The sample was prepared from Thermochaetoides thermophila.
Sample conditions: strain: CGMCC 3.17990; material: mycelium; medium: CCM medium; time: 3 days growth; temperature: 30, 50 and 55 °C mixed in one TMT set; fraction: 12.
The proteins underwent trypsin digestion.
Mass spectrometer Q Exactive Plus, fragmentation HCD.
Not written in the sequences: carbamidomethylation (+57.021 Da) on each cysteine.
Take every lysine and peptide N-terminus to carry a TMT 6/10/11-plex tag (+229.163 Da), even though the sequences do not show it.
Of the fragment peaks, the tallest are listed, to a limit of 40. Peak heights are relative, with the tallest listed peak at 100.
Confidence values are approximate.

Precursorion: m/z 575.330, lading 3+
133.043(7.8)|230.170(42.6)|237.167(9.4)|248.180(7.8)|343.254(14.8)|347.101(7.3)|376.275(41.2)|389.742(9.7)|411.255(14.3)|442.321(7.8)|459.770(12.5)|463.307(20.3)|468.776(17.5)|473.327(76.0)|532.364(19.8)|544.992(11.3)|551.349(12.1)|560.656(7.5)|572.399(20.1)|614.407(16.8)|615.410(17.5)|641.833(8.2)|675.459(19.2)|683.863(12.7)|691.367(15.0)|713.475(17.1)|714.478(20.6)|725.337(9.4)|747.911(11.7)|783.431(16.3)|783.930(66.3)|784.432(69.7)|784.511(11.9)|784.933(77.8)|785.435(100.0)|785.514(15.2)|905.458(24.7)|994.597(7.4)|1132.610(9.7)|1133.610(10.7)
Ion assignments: 473.327: y2, 230.170: cleaved tag, 376.275: y1, 572.399: y3, 713.475: b5, 614.407: b4, 691.367: y11++, 343.254: b1, 784.511: b6, 237.167: y2++, 641.833: y10++, 133.043: imm C(cam), 442.321: b2
Best hit: LVTAVACADVPK with a sodium ion in place of a proton (+21.982 Da); the site is not settled (90%)
Source protein: methylcrotonoyl-CoA carboxylase (CTHT_0013320, G0S1E6)
Protein positions: 485-496
Taxon: Chaetomium thermophilum